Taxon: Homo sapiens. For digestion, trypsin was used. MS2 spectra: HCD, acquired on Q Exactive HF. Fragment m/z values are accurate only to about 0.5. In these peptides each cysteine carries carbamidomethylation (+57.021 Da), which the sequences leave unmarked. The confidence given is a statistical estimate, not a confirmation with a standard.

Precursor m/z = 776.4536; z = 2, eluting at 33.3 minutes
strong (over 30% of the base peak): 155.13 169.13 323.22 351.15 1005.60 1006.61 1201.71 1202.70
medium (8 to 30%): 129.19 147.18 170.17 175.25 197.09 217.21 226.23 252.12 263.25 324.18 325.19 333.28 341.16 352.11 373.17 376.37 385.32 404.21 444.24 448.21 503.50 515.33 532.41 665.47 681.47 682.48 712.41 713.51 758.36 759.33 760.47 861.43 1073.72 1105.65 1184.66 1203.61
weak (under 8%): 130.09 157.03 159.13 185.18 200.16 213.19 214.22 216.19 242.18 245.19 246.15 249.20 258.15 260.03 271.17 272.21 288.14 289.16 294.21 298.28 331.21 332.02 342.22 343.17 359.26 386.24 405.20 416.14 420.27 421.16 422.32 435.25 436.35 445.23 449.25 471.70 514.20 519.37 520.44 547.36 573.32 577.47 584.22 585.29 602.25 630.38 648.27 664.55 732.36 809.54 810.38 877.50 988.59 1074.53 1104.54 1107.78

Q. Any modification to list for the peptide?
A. No, nothing to report.

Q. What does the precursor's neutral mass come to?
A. M = (m/z − 1.00728) × 2 = 1550.893 Da.

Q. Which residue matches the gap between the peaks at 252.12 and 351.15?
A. A gap of 99.03 fits valine (V), residue mass 99.07.

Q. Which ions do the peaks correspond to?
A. 147.18 (y1), 341.16 (y3), 584.22 (y5), 681.47 (y6), 809.54 (y7), 1005.60 (y9), 503.50 (y9^2), 1201.71 (y11), 155.13 (b2), 252.12 (b3), 351.15 (b4), 448.21 (b5), 547.36 (b6), 129.19 (y1-H2O), 226.23 (y2-H2O), 988.59 (y9-NH3), 1184.66 (y11-NH3), 333.28 (b4-H2O), 420.27 (a5), 519.37 (a6), 323.22 (y3-H2O or a4), 352.11 (b4 13C), 682.48 (y6 13C), 1006.61 (y9 13C), 1202.70 (y11 13C)

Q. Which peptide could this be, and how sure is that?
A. {"PGPVPVPVQPSRPPK": "near certain"}

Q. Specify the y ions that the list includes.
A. y1, y3, y5, y6, y7, y9 and y11.

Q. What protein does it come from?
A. Unconventional myosin-XVB (MYO15B, Q96JP2), residues 2158 to 2172.